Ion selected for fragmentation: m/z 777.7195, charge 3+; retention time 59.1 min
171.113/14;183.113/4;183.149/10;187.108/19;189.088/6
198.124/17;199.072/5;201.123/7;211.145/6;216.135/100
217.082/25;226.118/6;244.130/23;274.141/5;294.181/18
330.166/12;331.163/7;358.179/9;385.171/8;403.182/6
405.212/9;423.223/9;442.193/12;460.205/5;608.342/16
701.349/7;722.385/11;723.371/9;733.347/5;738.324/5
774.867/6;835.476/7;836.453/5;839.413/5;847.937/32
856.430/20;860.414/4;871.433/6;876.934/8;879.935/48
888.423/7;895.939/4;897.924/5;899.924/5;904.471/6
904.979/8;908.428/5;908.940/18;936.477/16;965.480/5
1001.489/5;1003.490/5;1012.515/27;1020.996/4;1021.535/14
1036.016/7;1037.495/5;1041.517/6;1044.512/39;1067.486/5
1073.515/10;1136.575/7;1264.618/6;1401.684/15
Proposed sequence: [Carbamidomethyl]-SVSELPIM[Oxidation]HQDWLNGKEFK
Posterior probability: 65%
Precursor neutral mass: 2330.137 Da
Annotated peaks: 216.135: a2; 879.935: y14^2; 1044.512: y17^2; 847.937: y14-64^2; 1012.515: y17-64^2; 217.082: internal SE; 244.130: b2; 187.108: internal VS; 294.181: y2; 936.477: y15^2; 608.342: y5; 1401.684: y11; 1021.535: y8; 442.193: b4-18; 330.166: internal SEL; 722.385: y6; 183.149: internal LP-28; 358.179: internal PIM[Oxidation]; 423.223: y3; 405.212: y3-18; 835.476: y7; 1036.016: y17-17^2; 701.349: y11^2; 1136.575: y9; 331.163: b3; 189.088: internal SE-28; 774.867: y12^2; 226.118: b2-18; 871.433: y14-17^2; 211.145: internal LP; 1264.618: y10; 460.205: b4; 199.072: internal SE-18; 738.324: internal PIM[Oxidation]HQD

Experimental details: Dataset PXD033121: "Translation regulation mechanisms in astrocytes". The sample originates from Mus musculus. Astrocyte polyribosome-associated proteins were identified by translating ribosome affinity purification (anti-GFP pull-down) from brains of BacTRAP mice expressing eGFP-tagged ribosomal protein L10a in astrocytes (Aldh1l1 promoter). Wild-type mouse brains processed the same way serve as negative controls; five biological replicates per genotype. Brain homogenate TRAP with anti-GFP magnetic beads after bead and IgG pre-clearing, KCl washes, Laemmli elution, SDS-PAGE single gel slice, in-gel trypsin/Lys-C digestion, label-free LC-MS/MS on Q Exactive HF-X. Digest: trypsin. The peptide ions were fragmented by HCD.